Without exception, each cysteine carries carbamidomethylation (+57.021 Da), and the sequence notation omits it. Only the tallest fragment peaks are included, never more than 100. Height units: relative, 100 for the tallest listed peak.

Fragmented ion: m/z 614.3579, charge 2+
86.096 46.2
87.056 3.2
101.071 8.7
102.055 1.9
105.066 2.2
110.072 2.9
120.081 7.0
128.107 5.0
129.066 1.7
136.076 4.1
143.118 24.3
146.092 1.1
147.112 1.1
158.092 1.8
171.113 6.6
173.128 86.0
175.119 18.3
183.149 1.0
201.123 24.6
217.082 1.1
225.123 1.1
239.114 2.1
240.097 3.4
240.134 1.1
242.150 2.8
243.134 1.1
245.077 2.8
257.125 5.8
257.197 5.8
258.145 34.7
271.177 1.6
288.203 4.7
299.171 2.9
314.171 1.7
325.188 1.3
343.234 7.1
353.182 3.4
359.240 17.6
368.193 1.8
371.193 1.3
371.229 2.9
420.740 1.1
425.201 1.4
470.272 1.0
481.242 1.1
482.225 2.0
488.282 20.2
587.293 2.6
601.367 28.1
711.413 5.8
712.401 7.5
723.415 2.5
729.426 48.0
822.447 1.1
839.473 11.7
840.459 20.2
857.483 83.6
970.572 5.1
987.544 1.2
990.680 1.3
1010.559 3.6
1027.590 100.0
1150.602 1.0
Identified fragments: y9 at 1027.590 | a2 at 173.128 | y7 at 857.483 | y6 at 729.426 | imm. L/I at 86.096 | b3 at 258.145 | y5 at 601.367 | b2 at 201.123 | int IG-CO at 143.118 | y4 at 488.282 | y7-NH3 at 840.459 | y1 at 175.119 | y3 at 359.240 | y7-H2O at 839.473 | imm. Q at 101.071 | y6-NH3 at 712.401 | a4 at 343.234 | int IG at 171.113 | y6-H2O at 711.413 | int QQ at 257.125 | y8 at 970.572 | y2 at 288.203 | y9-NH3 at 1010.559 | int QLE-H2O at 353.182 | b4 at 371.229 | int GIQ at 299.171 | int IQ at 242.150 | imm. E at 102.055 | y1-NH3 at 158.092 | int LEA at 314.171 | y2-NH3 at 271.177 | int QLE at 371.193 | b3-H2O at 240.134 | int LE at 243.134 | int LE-H2O at 225.123 | y4-H2O at 470.272
Likeliest peptide: SIGIQQLEAIR - very strong, 99%
PTMs: none | Chemical formula: C53H94N16O17 | Mass error: +2.4 ppm | Bonds covered: 9 of 10 | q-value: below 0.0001

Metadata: The analysed material came from Schistosoma mansoni. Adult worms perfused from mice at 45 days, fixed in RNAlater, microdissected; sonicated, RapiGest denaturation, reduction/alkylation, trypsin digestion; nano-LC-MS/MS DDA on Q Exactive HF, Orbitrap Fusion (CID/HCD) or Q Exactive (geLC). Recorded for this sample: material: esophageal fragment; time: adult, 45 days after mouse infection. Cleavage enzyme: trypsin.